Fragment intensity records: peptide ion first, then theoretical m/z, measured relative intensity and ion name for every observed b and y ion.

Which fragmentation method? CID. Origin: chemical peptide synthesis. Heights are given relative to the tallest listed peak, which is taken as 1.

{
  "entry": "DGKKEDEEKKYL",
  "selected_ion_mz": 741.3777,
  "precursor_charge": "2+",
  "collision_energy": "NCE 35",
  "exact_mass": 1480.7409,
  "mz_array": [295.165, 301.151, 405.224, 423.260, 429.246, 527.259, 530.251, 551.355, 558.288, 591.306, 594.299, 655.354, 673.315, 675.830, 680.398, 683.864, 802.358, 809.440, 924.467, 931.400, 1053.510, 1059.495, 1181.605, 1187.590],
  "intensity_array": [0.050, 0.010, 0.020, 0.200, 0.040, 0.040, 0.190, 0.230, 0.100, 0.110, 0.880, 0.080, 0.250, 1.000, 0.100, 0.890, 0.150, 0.220, 0.130, 0.270, 0.150, 0.500, 0.080, 0.180],
  "annotation": ["y2", "b3", "y6++", "y3", "b4", "y8++", "b9++", "y4", "b5", "y9++", "b10++", "y10++", "b6", "b11++", "y5", "y11++", "b7", "y6", "y7", "b8", "y8", "b9", "y9", "b10"]
}

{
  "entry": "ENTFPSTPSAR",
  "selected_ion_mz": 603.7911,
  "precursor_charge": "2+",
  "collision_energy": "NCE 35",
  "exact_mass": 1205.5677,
  "mz_array": [244.093, 309.664, 345.140, 358.190, 430.241, 431.725, 492.209, 531.289, 589.262, 618.321, 715.373, 777.341, 862.442, 963.489],
  "intensity_array": [0.020, 0.040, 0.040, 0.030, 0.160, 0.030, 0.110, 0.030, 0.020, 0.030, 1.000, 0.020, 0.070, 0.030],
  "annotation": ["b2", "y6++", "b3", "y7++", "y4", "y8++", "b4", "y5", "b5", "y6", "y7", "b7", "y8", "y9"]
}

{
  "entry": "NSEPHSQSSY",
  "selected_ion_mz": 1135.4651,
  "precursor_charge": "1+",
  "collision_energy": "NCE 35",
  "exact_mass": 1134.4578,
  "mz_array": [565.237, 571.236, 652.269, 708.295, 780.327, 805.348, 867.359, 934.390, 954.391, 1021.422],
  "intensity_array": [0.070, 0.030, 0.060, 0.050, 0.170, 1.000, 0.110, 0.030, 0.140, 0.050],
  "annotation": ["b5", "y5", "b6", "y6", "b7", "y7", "b8", "y8", "b9", "y9"]
}

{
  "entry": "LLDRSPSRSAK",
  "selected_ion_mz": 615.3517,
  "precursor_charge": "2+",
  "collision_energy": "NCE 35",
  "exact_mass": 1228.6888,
  "mz_array": [444.754, 463.264, 498.303, 506.780, 542.299, 585.336, 645.368, 732.400],
  "intensity_array": [1.000, 0.250, 0.167, 0.167, 0.667, 0.250, 0.083, 0.167],
  "annotation": ["y8++", "b8++", "b4", "b9++", "b10++", "b5", "y6", "y7"]
}

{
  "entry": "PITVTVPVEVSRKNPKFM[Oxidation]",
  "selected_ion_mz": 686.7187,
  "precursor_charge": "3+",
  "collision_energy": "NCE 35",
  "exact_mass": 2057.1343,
  "mz_array": [211.144, 312.192, 411.260, 512.308, 538.269, 611.376, 626.329, 652.312, 675.864, 724.390, 760.943, 773.924, 824.448, 873.982, 924.506, 947.051, 981.048],
  "intensity_array": [0.020, 0.020, 0.010, 0.010, 0.030, 0.040, 0.020, 0.020, 0.010, 0.240, 0.010, 0.110, 0.330, 0.180, 1.000, 0.020, 0.040],
  "annotation": ["b2", "b3", "b4", "b5", "y4", "b6", "y10++", "y5", "y11++", "y12++", "b14++", "y13++", "y14++", "y15++", "y16++", "b17++", "y17++"]
}

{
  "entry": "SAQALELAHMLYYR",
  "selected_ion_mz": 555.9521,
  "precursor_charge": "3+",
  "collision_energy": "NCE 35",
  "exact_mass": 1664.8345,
  "mz_array": [159.076, 287.135, 338.182, 358.172, 441.718, 461.243, 471.256, 477.237, 501.246, 526.763, 533.779, 583.305, 598.300, 600.299, 614.330, 654.842, 664.837, 690.361, 713.383, 745.370, 746.369, 754.390, 784.420, 789.909, 921.479, 1052.519],
  "intensity_array": [0.010, 0.060, 0.020, 0.090, 0.140, 0.040, 0.080, 0.110, 0.110, 0.060, 0.110, 0.070, 0.330, 0.030, 0.020, 0.530, 0.020, 1.000, 0.020, 0.150, 0.160, 0.890, 0.040, 0.020, 0.010, 0.020],
  "annotation": ["b2", "b3", "y2", "b4", "y6++", "b9++", "b5", "y7++", "y3", "b10++", "y8++", "b11++", "y9++", "b6", "y4", "y10++", "b12++", "y11++", "b7", "y5", "b13++", "y12++", "b8", "y13++", "b9", "b10"]
}

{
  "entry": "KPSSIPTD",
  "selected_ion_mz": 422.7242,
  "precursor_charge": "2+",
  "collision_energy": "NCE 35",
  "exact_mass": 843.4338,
  "mz_array": [134.045, 226.155, 235.092, 305.682, 313.187, 332.145, 356.205, 400.219, 445.229, 513.303, 610.356, 619.293, 711.404],
  "intensity_array": [0.100, 0.040, 0.060, 0.030, 0.020, 0.890, 0.150, 0.070, 0.060, 1.000, 0.060, 0.030, 0.350],
  "annotation": ["y1", "b2", "y2", "b6++", "b3", "y3", "b7++", "b4", "y4", "b5", "b6", "y6", "b7"]
}

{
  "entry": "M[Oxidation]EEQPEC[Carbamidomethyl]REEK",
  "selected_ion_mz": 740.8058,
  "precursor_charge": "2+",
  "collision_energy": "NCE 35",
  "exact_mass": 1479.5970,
  "mz_array": [276.155, 277.085, 406.128, 425.690, 474.216, 534.186, 538.245, 561.299, 602.767, 667.288, 721.330, 760.282, 850.372, 947.425, 1075.484, 1076.414, 1204.526, 1205.456, 1334.499],
  "intensity_array": [0.154, 0.108, 0.277, 0.031, 0.015, 0.231, 0.138, 0.185, 0.508, 0.138, 0.261, 0.062, 0.031, 1.000, 0.169, 0.169, 0.092, 0.323, 0.138],
  "annotation": ["y2", "b2", "b3", "y6++", "y7++", "b4", "y8++", "y4", "y9++", "y10++", "y5", "b6", "y6", "y7", "y8", "b8", "y9", "b9", "b10"]
}

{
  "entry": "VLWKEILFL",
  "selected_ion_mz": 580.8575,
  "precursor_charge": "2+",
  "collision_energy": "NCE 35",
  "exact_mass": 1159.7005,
  "mz_array": [213.160, 279.170, 392.254, 399.239, 441.776, 474.781, 505.338, 515.310, 527.334, 531.323, 634.381, 656.377, 762.476, 769.461, 882.545, 948.555, 1029.613, 1061.639],
  "intensity_array": [0.208, 0.506, 0.156, 0.078, 0.052, 0.156, 0.026, 1.000, 0.039, 0.078, 0.026, 0.026, 0.117, 0.312, 0.948, 0.688, 0.377, 0.026],
  "annotation": ["b2", "y2", "y3", "b3", "b7++", "y7++", "y4", "b8++", "b4", "y8++", "y5", "b5", "y6", "b6", "b7", "y7", "b8", "y8"]
}